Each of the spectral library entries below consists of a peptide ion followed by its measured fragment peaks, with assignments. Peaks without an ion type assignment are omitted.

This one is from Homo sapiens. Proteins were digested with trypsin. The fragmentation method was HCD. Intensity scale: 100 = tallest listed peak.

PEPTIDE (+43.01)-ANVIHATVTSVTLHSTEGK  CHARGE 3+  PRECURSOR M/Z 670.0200
129.102 11 "y1-H2O"
147.113 16 "y1"
186.123 13 "y2-H2O"
201.123 15 "internal TV"
204.133 22 "y2"
209.102 19 "y4-NH3^2"
229.093 85 "b2"
300.165 20 "a3"
328.161 73 "b3"
486.264 18 "y9^2"
521.256 70 "y5"
578.300 30 "b5"
658.318 87 "y6"
771.402 35 "y7"
784.403 100 "y15^2"
872.446 81 "y8"
1019.536 24 "b10-H2O"
Match confidence: 99%